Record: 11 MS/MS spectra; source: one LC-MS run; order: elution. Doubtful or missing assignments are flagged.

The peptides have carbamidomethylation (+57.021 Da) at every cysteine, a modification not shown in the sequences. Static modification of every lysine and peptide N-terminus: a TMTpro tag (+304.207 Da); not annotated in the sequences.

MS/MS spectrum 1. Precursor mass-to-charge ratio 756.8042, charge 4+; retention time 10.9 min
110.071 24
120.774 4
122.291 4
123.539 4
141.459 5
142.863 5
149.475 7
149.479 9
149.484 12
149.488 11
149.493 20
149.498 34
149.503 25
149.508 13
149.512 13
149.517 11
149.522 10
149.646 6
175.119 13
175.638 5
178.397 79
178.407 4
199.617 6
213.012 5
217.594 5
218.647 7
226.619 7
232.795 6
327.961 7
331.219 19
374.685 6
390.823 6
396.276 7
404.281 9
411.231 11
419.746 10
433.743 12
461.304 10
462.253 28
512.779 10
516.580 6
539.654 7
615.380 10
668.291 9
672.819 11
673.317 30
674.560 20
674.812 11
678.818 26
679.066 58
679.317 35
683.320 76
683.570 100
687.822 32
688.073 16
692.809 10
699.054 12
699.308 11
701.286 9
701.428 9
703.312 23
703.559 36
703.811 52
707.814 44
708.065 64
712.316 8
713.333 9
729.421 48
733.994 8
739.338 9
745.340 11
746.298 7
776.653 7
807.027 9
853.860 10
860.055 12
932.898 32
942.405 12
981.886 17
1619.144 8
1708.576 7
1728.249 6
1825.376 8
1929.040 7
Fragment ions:
* 175.119 = y(1)
* 331.219 = y(2)
* 404.281 = b(1)
* 461.304 = b(2)
* 615.380 = b(4)
* 729.421 = b(5)
* 433.743 = b(6)++
* 462.253 = b(7)++
* 512.779 = b(8)++
* 701.428 = a(5)
* 110.071 = Imm-H
Top candidate: VGPGNHGTEGSGGERHS[Phospho]DT[Phospho]DS[Phospho]DRR (confidence 25%); alternatively VGPGNHGTEGS[Phospho]GGERHS[Phospho]DTDS[Phospho]DRR (confidence 25%); alternatively VGPGNHGTEGS[Phospho]GGERHSDT[Phospho]DS[Phospho]DRR (confidence 15%); alternatively VGPGNHGTEGS[Phospho]GGERHS[Phospho]DT[Phospho]DSDRR (confidence 5%)
Neutral mass: 3023.188 Da

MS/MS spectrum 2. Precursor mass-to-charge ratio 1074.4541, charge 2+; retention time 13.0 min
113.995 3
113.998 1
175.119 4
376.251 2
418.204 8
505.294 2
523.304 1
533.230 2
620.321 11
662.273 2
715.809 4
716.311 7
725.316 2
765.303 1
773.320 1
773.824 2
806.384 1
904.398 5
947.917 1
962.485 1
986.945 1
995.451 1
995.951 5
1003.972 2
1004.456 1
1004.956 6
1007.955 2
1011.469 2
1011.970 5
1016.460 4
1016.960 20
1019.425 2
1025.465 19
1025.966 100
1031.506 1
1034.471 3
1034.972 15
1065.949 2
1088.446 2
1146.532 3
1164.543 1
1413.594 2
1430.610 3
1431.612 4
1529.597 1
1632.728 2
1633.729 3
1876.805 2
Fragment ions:
* 175.119 = y(1)
* 418.204 = y(3)
* 533.230 = y(4)
* 662.273 = y(5)
* 904.398 = y(7)
* 1019.425 = y(8)
* 376.251 = b(1)
* 505.294 = b(2)
* 620.321 = b(3)
* 806.384 = b(5)
* 962.485 = b(6)
* 1088.446 = y(9)-H3PO4
* 1430.610 = y(12)-H3PO4
* 715.809 = y(12)-H3PO4++
* 1031.506 = b(7)-H3PO4
* 1146.532 = b(8)-H3PO4
* 1632.728 = b(12)-H3PO4
* 1025.465 = precursor-H3PO4++
* 1065.949 = precursor-NH3++
* 716.311 = y(12)-H3PO4++ isotope
* 1431.612 = y(12)-H3PO4 isotope
* 1633.729 = b(12)-H3PO4 isotope
Top candidate: AEN[Deamidated]GERS[Phospho]DLEEDNER (confidence 90%)
Source protein: Zinc finger CCCH domain-containing protein 15 (ZC3H15, Q8WU90)
Residues: 375-389
Neutral mass: 2146.894 Da

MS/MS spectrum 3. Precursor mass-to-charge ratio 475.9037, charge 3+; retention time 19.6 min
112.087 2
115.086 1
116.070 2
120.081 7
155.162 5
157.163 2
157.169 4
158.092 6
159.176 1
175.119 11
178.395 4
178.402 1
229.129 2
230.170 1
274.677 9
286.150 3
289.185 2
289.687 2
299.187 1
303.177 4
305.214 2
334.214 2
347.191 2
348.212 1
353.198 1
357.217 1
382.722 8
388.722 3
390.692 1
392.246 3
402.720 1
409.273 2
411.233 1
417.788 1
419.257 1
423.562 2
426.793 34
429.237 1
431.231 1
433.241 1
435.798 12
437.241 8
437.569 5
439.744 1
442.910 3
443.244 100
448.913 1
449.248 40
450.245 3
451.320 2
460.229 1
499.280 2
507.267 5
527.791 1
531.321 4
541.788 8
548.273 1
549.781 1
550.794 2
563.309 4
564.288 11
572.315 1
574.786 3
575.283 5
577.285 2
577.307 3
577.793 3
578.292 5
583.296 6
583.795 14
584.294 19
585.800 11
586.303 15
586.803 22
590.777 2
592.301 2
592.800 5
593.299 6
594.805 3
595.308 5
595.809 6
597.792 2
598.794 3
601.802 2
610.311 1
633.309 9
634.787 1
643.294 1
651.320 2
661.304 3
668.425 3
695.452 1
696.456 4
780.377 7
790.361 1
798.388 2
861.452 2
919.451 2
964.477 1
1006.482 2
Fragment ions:
* 175.119 = y(1)
* 303.177 = y(3)
* 450.245 = y(4)
* 507.267 = y(5)
* 564.288 = y(6)
* 392.246 = b(1)
* 274.677 = b(2)++
* 348.212 = b(3)++
* 590.777 = b(8)++
* 158.092 = y(1)-NH3
* 229.129 = y(2)-NH3
* 286.150 = y(3)-NH3
* 633.309 = y(7)-H3PO4
* 780.377 = y(8)-H3PO4
* 390.692 = y(8)-H3PO4++
* 531.321 = b(2)-NH3
* 382.722 = b(4)-H3PO4++
* 411.233 = b(5)-H3PO4++
* 439.744 = b(6)-H3PO4++
* 541.788 = b(8)-H3PO4++
* 577.307 = b(9)-H3PO4++
* 443.244 = precursor-H3PO4+++
* 112.087 = Imm-R-NH3
* 120.081 = Imm-F
* 305.214 = tag ion
Top candidate: SRFS[Phospho]GGFGAR (confidence 99%)
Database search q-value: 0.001
Source protein: ATP-dependent RNA helicase DDX3X (DDX3X, O00571)
Residues: 591-600
Neutral mass: 1424.689 Da
Peptide ends: one end was not made by the enzyme

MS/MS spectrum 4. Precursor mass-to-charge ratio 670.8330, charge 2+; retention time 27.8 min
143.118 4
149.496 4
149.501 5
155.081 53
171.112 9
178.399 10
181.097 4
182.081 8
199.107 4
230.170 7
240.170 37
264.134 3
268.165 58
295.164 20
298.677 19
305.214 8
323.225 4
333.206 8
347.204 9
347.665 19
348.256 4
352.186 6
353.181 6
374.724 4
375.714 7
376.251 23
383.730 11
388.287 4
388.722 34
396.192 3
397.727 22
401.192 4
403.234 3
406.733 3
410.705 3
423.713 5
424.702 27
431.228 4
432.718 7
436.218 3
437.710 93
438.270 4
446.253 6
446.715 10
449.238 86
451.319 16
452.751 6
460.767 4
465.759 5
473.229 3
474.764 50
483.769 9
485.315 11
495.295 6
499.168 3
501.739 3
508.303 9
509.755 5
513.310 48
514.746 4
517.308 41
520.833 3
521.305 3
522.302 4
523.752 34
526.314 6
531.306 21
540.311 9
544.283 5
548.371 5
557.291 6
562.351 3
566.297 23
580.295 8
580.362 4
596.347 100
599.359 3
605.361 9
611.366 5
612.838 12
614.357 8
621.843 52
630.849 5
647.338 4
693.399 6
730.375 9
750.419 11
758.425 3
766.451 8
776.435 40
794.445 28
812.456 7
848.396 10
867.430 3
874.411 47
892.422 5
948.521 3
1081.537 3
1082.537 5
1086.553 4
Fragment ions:
* 182.081 = y(1)
* 295.164 = y(2)
* 352.186 = y(3)
* 449.238 = y(4)
* 647.338 = y(6)
* 376.251 = b(1)
* 513.310 = b(2)
* 396.192 = b(4)++
* 892.422 = b(5)
* 446.715 = b(5)++
* 523.752 = b(7)++
* 580.295 = b(8)++
* 431.228 = y(4)-H2O
* 730.375 = y(7)-H3PO4
* 867.430 = y(8)-H3PO4
* 495.295 = b(2)-H2O
* 596.347 = b(3)-H3PO4
* 693.399 = b(4)-H3PO4
* 347.204 = b(4)-H3PO4++
* 794.445 = b(5)-H3PO4
* 874.411 = b(5)-H2O
* 397.727 = b(5)-H3PO4++
* 437.710 = b(5)-H2O++
* 446.253 = b(6)-H3PO4++
* 948.521 = b(7)-H3PO4
* 474.764 = b(7)-H3PO4++
* 514.746 = b(7)-H2O++
* 531.306 = b(8)-H3PO4++
* 348.256 = a(1)
* 485.315 = a(2)
* 621.843 = precursor-H3PO4++
* 143.118 = internal GI-CO
* 155.081 = internal PG
* 171.112 = internal GI
* 181.097 = internal PT-H2O
* 199.107 = internal PT
* 268.165 = internal PGI
* 353.181 = internal PTPG
* 305.214 = tag ion
Top candidate: AHT[Phospho]PTPGIY (confidence 99%)
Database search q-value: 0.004
Source protein: Transformer-2 protein homolog alpha (TRA2A, Q13595)
Residues: 200-208
Neutral mass: 1339.651 Da
Peptide ends: one end was not made by the enzyme

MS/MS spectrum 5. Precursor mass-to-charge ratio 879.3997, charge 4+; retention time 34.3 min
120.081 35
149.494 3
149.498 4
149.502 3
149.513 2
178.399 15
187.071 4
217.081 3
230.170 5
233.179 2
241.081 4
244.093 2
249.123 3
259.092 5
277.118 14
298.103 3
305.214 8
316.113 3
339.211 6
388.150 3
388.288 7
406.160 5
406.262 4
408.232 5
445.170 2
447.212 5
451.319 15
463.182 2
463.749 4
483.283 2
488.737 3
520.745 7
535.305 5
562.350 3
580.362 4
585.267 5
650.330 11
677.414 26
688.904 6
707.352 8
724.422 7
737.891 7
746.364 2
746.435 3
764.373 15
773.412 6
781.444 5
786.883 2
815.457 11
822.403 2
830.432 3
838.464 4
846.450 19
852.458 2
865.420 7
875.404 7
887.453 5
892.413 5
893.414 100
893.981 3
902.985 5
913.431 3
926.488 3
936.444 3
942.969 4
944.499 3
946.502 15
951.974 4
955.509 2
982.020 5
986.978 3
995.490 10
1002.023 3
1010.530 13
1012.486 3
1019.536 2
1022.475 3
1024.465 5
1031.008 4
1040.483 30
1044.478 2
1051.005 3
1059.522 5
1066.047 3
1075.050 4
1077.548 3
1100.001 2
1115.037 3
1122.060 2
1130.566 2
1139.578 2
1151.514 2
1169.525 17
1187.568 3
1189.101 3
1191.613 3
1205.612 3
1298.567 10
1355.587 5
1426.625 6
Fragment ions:
* 451.319 = y(1)
* 580.362 = y(2)
* 677.414 = y(3)
* 339.211 = y(3)++
* 786.883 = y(7)++
* 822.403 = y(8)++
* 936.444 = y(10)++
* 1044.478 = y(12)++
* 406.262 = b(1)
* 535.305 = b(2)
* 650.330 = b(3)
* 707.352 = b(4)
* 764.373 = b(5)
* 893.414 = b(6)
* 1040.483 = b(7)
* 1169.525 = b(8)
* 1298.567 = b(9)
* 1355.587 = b(10)
* 1426.625 = b(11)
* 1187.568 = b(17)++
* 562.350 = y(2)-H2O
* 746.435 = y(4)-H3PO4
* 913.431 = y(5)-H3PO4
* 737.891 = y(7)-H3PO4++
* 773.412 = y(8)-H3PO4++
* 830.432 = y(9)-H3PO4++
* 887.453 = y(10)-H3PO4++
* 951.974 = y(11)-H3PO4++
* 995.490 = y(12)-H3PO4++
* 1031.008 = y(13)-H3PO4++
* 1059.522 = y(14)-H3PO4++
* 1100.001 = y(14)-NH3++
* 746.364 = b(5)-H2O
* 875.404 = b(6)-H2O
* 1022.475 = b(7)-H2O
* 1151.514 = b(8)-H2O
* 865.420 = a(6)
* 1012.486 = a(7)
* 187.071 = internal GE
* 217.081 = internal SE
* 241.081 = internal EE-H2O
* 244.093 = internal EN
* 249.123 = internal EF-CO
* 259.092 = internal EE
* 277.118 = internal EF
* 298.103 = internal EEG-H2O
* 316.113 = internal EEG
* 388.150 = internal EFE-H2O
* 406.160 = internal EFE
* 445.170 = internal SENN
* 463.182 = internal GEFE
* 120.081 = Imm-F
* 305.214 = tag ion
Top candidate: TEDGGEFEEGASENNAKES[Phospho]S[Phospho]PEK via the M+1 peak (confidence 99%)
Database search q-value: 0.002
Source protein: 17S U2 SnRNP complex component HTATSF1 (HTATSF1, O43719)
Residues: 434-456
Neutral mass: 3513.570 Da (M+1 peak)

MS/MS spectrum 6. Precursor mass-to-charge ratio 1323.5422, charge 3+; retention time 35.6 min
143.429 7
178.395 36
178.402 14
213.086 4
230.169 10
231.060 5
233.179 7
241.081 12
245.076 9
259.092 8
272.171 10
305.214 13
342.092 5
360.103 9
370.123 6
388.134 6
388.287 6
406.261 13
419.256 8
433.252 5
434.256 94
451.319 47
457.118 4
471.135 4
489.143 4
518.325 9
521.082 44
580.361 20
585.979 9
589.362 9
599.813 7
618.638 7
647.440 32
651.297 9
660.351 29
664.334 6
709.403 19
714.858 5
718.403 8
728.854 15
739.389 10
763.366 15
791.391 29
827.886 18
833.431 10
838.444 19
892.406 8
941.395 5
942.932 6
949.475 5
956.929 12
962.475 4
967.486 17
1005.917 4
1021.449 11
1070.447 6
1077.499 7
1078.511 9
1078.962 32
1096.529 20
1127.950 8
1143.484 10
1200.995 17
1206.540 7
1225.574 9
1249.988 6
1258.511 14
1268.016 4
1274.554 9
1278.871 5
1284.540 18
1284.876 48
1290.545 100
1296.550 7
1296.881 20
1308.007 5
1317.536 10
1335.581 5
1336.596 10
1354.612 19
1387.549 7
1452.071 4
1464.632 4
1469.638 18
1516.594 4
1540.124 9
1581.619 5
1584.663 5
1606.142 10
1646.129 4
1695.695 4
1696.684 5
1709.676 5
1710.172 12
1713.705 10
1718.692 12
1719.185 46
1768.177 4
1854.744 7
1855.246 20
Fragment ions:
* 451.319 = y(1)
* 580.361 = y(2)
* 709.403 = y(3)
* 838.444 = y(4)
* 967.486 = y(5)
* 1096.529 = y(6)
* 1225.574 = y(7)
* 1354.612 = y(8)
* 1469.638 = y(9)
* 1584.663 = y(10)
* 1713.705 = y(11)
* 434.256 = b(1)
* 660.351 = b(3)
* 791.391 = b(4)
* 599.813 = b(8)++
* 664.334 = b(9)++
* 728.854 = b(10)++
* 941.395 = b(13)++
* 1005.917 = b(14)++
* 1070.447 = b(15)++
* 1127.950 = b(16)++
* 1249.988 = b(18)++
* 949.475 = y(5)-H2O
* 1078.511 = y(6)-H2O
* 1336.596 = y(8)-H2O
* 1695.695 = y(11)-H2O
* 1696.684 = y(11)-NH3
* 1540.124 = y(23)-H3PO4++
* 1646.129 = y(24)-NH3++
* 1718.692 = y(26)-H3PO4++
* 763.366 = b(11)-H3PO4++
* 827.886 = b(12)-H3PO4++
* 892.406 = b(13)-H3PO4++
* 956.929 = b(14)-H3PO4++
* 1021.449 = b(15)-H3PO4++
* 1078.962 = b(16)-H3PO4++
* 1143.484 = b(17)-H3PO4++
* 1200.995 = b(18)-H3PO4++
* 1258.511 = b(19)-H3PO4++
* 1387.549 = b(21)-H3PO4++
* 1452.071 = b(22)-H3PO4++
* 1516.594 = b(23)-H3PO4++
* 1710.172 = b(26)-H3PO4++
* 406.261 = a(1)
* 1290.545 = precursor-H3PO4+++
* 1317.536 = precursor-NH3+++
* 231.060 = internal DD
* 241.081 = internal EE-H2O
* 245.076 = internal ED
* 259.092 = internal EE
* 342.092 = internal DED-H2O
* 360.103 = internal DED
* 370.123 = internal EEE-H2O
* 388.134 = internal EEE
* 489.143 = internal EDED
* 305.214 = tag ion
* 1719.185 = y(26)-H3PO4++ isotope
Top candidate: EPEMPGPREES[Phospho]EEEEDEDDEEEEEEEK via the M+1 peak (confidence 99%)
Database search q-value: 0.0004
Source protein: Protein DEK (DEK, P35659)
Residues: 22-48
Neutral mass: 3967.605 Da (M+1 peak)

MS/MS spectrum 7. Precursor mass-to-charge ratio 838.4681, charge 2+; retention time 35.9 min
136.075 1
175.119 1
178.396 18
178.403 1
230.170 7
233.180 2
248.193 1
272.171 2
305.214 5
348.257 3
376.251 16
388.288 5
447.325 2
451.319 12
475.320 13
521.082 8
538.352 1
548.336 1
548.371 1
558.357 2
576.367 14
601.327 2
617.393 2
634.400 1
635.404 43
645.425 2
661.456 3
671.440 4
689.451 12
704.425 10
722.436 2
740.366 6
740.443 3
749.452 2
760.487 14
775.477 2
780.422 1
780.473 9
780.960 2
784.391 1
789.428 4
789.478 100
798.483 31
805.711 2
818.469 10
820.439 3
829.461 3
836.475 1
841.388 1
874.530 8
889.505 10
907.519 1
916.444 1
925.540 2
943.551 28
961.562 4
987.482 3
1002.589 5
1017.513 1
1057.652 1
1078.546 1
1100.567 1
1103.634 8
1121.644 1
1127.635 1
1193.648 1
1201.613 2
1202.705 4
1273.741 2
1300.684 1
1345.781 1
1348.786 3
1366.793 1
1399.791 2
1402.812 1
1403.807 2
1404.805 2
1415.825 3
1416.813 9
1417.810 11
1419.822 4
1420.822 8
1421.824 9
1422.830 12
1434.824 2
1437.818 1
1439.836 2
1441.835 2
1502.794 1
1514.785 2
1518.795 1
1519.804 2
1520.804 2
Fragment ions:
* 451.319 = y(1)
* 538.352 = y(2)
* 635.404 = y(3)
* 916.444 = y(5)
* 987.482 = y(6)
* 1100.567 = y(7)
* 1201.613 = y(8)
* 1300.684 = y(9)
* 376.251 = b(1)
* 475.320 = b(2)
* 576.367 = b(3)
* 689.451 = b(4)
* 760.487 = b(5)
* 874.530 = b(6)
* 617.393 = y(3)-H2O
* 704.425 = y(4)-H3PO4
* 784.391 = y(4)-H2O
* 818.469 = y(5)-H3PO4
* 889.505 = y(6)-H3PO4
* 1002.589 = y(7)-H3PO4
* 1103.634 = y(8)-H3PO4
* 1202.705 = y(9)-H3PO4
* 558.357 = b(3)-H2O
* 671.440 = b(4)-H2O
* 943.551 = b(7)-H3PO4
* 1127.635 = b(9)-H3PO4
* 348.257 = a(1)
* 447.325 = a(2)
* 548.371 = a(3)
* 661.456 = a(4)
* 789.478 = precursor-H3PO4++
* 829.461 = precursor-H2O++
* 305.214 = tag ion
Top candidate: AVTIANS[Phospho]PSK (confidence 99%)
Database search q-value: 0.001
Source protein: Serum response factor-binding protein 1 (SRFBP1, Q8NEF9)
Residues: 197-206
Neutral mass: 1674.922 Da

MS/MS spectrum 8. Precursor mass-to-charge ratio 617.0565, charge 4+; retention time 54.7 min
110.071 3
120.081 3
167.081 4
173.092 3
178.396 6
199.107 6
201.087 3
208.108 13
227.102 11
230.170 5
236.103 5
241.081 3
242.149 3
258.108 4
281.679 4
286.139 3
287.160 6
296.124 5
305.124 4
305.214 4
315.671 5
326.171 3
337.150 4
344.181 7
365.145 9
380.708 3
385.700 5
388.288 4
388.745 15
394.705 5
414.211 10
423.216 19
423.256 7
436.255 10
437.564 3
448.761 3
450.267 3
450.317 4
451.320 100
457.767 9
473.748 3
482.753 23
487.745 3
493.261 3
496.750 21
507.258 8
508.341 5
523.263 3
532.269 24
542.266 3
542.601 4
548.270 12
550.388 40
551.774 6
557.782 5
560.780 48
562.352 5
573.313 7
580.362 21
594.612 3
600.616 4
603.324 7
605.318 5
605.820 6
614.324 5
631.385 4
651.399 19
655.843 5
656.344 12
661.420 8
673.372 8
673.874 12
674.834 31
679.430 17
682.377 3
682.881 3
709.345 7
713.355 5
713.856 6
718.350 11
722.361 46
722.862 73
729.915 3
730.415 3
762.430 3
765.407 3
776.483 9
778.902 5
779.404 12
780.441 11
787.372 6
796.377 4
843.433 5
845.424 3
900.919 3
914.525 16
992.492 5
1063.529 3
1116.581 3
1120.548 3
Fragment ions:
* 451.320 = y(1)
* 550.388 = y(2)
* 679.430 = y(3)
* 776.483 = y(4)
* 388.745 = y(4)++
* 436.255 = b(1)
* 573.313 = b(2)
* 287.160 = b(2)++
* 315.671 = b(3)++
* 344.181 = b(4)++
* 394.705 = b(5)++
* 845.424 = b(6)
* 423.216 = b(6)++
* 992.492 = b(7)
* 496.750 = b(7)++
* 1063.529 = b(8)
* 532.269 = b(8)++
* 1120.548 = b(9)
* 560.780 = b(9)++
* 674.834 = b(11)++
* 718.350 = b(12)++
* 661.420 = y(3)-H2O
* 423.256 = y(5)-H3PO4++
* 385.700 = b(5)-H2O++
* 414.211 = b(6)-H2O++
* 487.745 = b(7)-H2O++
* 523.263 = b(8)-H2O++
* 551.774 = b(9)-H2O++
* 709.345 = b(12)-H2O++
* 796.377 = b(14)-H3PO4++
* 199.107 = internal PE-CO
* 227.102 = internal PE
* 242.149 = internal AGI
* 286.139 = internal GID
* 326.171 = internal PEV
* 110.071 = Imm-H
* 120.081 = Imm-F
* 305.214 = tag ion
Top candidate: MHGGTGFAGIDSSS[Phospho]PEVK (confidence 90%)
Source protein: Poly(rC)-binding protein 1 (PCBP1, Q15365)
Residues: 251-268
Neutral mass: 2464.197 Da
Peptide ends: one end was not made by the enzyme

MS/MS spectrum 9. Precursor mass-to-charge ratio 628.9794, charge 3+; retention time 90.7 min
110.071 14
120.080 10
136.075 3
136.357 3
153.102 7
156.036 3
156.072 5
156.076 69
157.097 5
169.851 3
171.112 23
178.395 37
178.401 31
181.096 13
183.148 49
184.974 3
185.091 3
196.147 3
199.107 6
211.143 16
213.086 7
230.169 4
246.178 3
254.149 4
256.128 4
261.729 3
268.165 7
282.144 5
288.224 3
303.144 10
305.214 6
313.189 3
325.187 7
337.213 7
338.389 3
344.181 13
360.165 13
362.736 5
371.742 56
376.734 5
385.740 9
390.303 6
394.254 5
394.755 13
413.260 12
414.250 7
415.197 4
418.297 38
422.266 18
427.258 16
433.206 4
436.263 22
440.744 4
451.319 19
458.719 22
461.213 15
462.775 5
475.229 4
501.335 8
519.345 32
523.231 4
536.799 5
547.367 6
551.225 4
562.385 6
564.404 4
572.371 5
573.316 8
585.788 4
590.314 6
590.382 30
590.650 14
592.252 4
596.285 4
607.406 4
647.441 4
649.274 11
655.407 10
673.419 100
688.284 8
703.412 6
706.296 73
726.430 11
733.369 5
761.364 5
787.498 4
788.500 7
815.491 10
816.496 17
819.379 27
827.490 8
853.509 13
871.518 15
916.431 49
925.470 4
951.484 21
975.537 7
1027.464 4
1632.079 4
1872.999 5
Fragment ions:
* 156.076 = y(1)
* 303.144 = y(2)
* 360.165 = y(3)
* 461.213 = y(4)
* 592.252 = y(5)
* 649.274 = y(6)
* 706.296 = y(7)
* 819.379 = y(8)
* 916.431 = y(9)
* 458.719 = y(9)++
* 418.297 = b(1)
* 519.345 = b(2)
* 590.382 = b(3)
* 688.284 = y(7)-H2O
* 501.335 = b(2)-H2O
* 572.371 = b(3)-H2O
* 673.419 = b(4)-H3PO4
* 871.518 = b(6)-H3PO4
* 951.484 = b(6)-H2O
* 390.303 = a(1)
* 562.385 = a(3)
* 171.112 = internal LG
* 181.096 = internal PT-H2O
* 183.148 = internal PL-CO
* 199.107 = internal PT
* 211.143 = internal PL
* 268.165 = internal PLG
* 325.187 = internal PLGG
* 110.071 = Imm-H
* 120.080 = Imm-F
* 305.214 = tag ion
Top candidate: LTAT[Phospho]PTPLGGMTGFH (confidence 99%)
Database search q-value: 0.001
Source protein: Splicing factor 3B subunit 1 (SF3B1, O75533)
Residues: 431-445
Neutral mass: 1883.916 Da
Peptide ends: one end was not made by the enzyme

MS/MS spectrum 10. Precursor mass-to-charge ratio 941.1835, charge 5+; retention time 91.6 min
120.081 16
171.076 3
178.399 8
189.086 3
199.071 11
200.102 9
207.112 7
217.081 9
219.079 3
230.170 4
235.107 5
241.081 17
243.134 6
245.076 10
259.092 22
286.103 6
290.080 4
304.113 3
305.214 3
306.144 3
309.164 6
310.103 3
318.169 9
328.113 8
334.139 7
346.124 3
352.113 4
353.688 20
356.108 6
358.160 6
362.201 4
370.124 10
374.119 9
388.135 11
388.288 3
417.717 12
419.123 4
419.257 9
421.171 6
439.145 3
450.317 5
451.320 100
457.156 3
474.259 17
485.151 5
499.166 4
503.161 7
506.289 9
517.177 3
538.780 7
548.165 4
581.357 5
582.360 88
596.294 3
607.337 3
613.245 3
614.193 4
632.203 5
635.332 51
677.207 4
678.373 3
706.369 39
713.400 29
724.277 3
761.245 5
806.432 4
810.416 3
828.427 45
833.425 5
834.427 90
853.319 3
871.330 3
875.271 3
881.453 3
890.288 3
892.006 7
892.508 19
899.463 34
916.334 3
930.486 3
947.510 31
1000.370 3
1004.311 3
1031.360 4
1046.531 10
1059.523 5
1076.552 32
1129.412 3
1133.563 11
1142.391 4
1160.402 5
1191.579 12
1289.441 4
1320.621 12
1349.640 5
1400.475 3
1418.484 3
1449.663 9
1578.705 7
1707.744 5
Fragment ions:
* 451.320 = y(1)
* 582.360 = y(2)
* 713.400 = y(3)
* 828.427 = y(4)
* 899.463 = y(5)
* 1046.531 = y(6)
* 1133.563 = y(7)
* 1349.640 = y(9)
* 419.257 = b(1)
* 506.289 = b(2)
* 635.332 = b(3)
* 706.369 = b(4)
* 834.427 = b(5)
* 947.510 = b(6)
* 1076.552 = b(7)
* 1191.579 = b(8)
* 1320.621 = b(9)
* 1449.663 = b(10)
* 1578.705 = b(11)
* 1707.744 = b(12)
* 810.416 = y(4)-H2O
* 881.453 = y(5)-H2O
* 930.486 = b(6)-NH3
* 1059.523 = b(7)-NH3
* 607.337 = a(3)
* 678.373 = a(4)
* 806.432 = a(5)
* 189.086 = internal SE-CO
* 199.071 = internal SE-H2O
* 200.102 = internal AQ
* 207.112 = internal SF-CO
* 217.081 = internal SE
* 235.107 = internal SF
* 241.081 = internal EE-H2O
* 243.134 = internal LE
* 245.076 = internal ED
* 259.092 = internal EE
* 286.103 = internal SES-H2O
* 290.080 = internal EC
* 304.113 = internal SES
* 306.144 = internal SFA
* 328.113 = internal EES-H2O
* 334.139 = internal FAD
* 346.124 = internal EES
* 356.108 = internal EDE-H2O
* 358.160 = internal LED
* 370.124 = internal EEE-H2O
* 374.119 = internal EDE
* 388.135 = internal EEE
* 419.123 = internal EEC
* 421.171 = internal SFAD
* 503.161 = internal EDEE
* 517.177 = internal EEEE
* 548.165 = internal EECE
* 120.081 = Imm-F
* 305.214 = tag ion
Top candidate: NSEAQLEDEEEEEEDGLS[Phospho]EECEEEESESFADMMK via the M+1 peak (confidence 90%); alternatively NSEAQLEDEEEEEEDGLSEECEEEES[Phospho]ESFADMMK via the M+1 peak (confidence 5%)
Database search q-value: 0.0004
Source protein: Pseudouridylate synthase 7 homolog (PUS7, Q96PZ0)
Residues: 73-106
Neutral mass: 4700.881 Da (M+1 peak)

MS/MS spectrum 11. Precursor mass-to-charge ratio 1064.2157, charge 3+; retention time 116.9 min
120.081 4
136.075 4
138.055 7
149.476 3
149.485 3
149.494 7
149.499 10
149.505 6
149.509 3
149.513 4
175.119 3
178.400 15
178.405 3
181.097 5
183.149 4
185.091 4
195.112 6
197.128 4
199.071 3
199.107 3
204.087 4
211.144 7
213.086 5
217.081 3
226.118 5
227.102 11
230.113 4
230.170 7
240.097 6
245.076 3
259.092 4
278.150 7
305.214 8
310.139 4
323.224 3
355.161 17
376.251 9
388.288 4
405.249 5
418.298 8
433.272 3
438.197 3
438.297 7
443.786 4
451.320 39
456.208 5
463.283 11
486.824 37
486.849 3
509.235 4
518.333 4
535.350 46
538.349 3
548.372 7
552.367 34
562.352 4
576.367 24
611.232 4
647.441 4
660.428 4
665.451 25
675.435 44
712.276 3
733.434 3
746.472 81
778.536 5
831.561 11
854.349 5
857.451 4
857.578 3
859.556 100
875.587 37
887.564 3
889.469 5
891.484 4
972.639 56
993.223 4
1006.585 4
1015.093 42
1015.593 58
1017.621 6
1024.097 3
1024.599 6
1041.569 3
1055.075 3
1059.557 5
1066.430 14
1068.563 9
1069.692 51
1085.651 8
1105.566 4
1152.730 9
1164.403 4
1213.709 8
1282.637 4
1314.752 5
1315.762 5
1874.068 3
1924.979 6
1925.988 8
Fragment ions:
* 451.320 = y(1)
* 552.367 = y(2)
* 665.451 = y(3)
* 778.536 = y(4)
* 875.587 = y(5)
* 438.297 = y(5)++
* 972.639 = y(6)
* 486.824 = y(6)++
* 1069.692 = y(7)
* 535.350 = y(7)++
* 376.251 = b(1)
* 463.283 = b(2)
* 576.367 = b(3)
* 675.435 = b(4)
* 746.472 = b(5)
* 859.556 = b(6)
* 1085.651 = b(8)
* 1213.709 = b(9)
* 1314.752 = b(10)
* 647.441 = y(3)-H2O
* 857.578 = y(5)-H2O
* 1152.730 = y(8)-H3PO4
* 548.372 = a(3)
* 831.561 = a(6)
* 183.149 = internal LP-CO
* 195.112 = internal PP
* 199.107 = internal PE-CO
* 211.144 = internal LP
* 227.102 = internal PE
* 230.113 = internal QT
* 259.092 = internal EE
* 355.161 = internal PEQ
* 405.249 = internal PPPL
* 456.208 = internal PEQT
* 518.333 = internal PPPLL
* 305.214 = tag ion
* 1315.762 = b(10) isotope
Top candidate: ASLVALPEQTAS[Phospho]EEET[Phospho]PPPLLTK via the M+1 peak (confidence 90%); alternatively ASLVALPEQT[Phospho]ASEEET[Phospho]PPPLLTK via the M+1 peak (confidence 5%)
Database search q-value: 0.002
Source protein: Apoptotic chromatin condensation inducer in the nucleus (ACIN1, Q9UKV3)
Residues: 399-421
Neutral mass: 3189.625 Da (M+1 peak)

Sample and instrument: Organism(s): Homo sapiens. Recorded for this sample: extract: phosphopeptide enrichment (Fe-NTA). The peptides result from digestion with trypsin. Acquisition details: instrument Orbitrap Fusion Lumos, fragmentation HCD.